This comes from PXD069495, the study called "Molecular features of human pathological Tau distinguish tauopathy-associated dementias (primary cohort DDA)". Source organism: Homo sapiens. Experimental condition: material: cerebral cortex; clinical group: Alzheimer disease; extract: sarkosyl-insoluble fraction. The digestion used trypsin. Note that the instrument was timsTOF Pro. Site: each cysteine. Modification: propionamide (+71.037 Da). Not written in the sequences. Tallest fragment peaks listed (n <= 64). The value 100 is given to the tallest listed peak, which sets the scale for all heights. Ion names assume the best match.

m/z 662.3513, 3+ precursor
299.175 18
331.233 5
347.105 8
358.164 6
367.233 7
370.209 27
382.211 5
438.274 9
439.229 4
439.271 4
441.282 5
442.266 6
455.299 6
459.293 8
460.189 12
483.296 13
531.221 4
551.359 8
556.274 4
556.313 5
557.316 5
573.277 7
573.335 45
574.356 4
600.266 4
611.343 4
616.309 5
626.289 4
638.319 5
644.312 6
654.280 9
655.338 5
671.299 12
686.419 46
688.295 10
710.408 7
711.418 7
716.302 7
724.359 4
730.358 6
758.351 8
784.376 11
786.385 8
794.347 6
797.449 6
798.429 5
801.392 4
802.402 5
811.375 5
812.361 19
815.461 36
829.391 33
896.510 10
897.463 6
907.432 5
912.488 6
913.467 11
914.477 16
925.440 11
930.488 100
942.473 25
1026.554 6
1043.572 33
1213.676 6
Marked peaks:
* 930.488 = y8
* 686.419 = y6
* 573.335 = y5
* 815.461 = y7
* 829.391 = b8
* 1043.572 = y9
* 370.209 = b4
* 942.473 = b9
* 812.361 = b8-NH3
* 299.175 = b3
* 914.477 = a9
* 483.296 = b5
* 460.189 = int. LCDG
* 913.467 = y8-NH3
* 925.440 = b9-NH3
* 459.293 = y4
* 455.299 = a5
* 797.449 = y7-H2O
* 442.266 = y4-NH3
* 358.164 = int. IDE
* 1213.676 = y11
* 1026.554 = y9-NH3
* 441.282 = y4-H2O
* 331.233 = y3
* 811.375 = b8-H2O
* 556.313 = y5-NH3
* 798.429 = y7-NH3
* 801.392 = a8
Candidate: ALNALCDGLIDELNQALK [confident]
Mods: only the fixed ones
Elemental formula: C85H145N23O29S
Calculated mass: 1984.0299 Da
Mass error: +1.1 ppm
Bonds covered: 12 of 17
Source protein: Enoyl-CoA hydratase, mitochondrial (ECHS1, P30084)
Residues: 57-74
Precursor neutral mass: 1984.032 Da
Residues the ladder does not order: A1-N3, C6-D7, A16-K18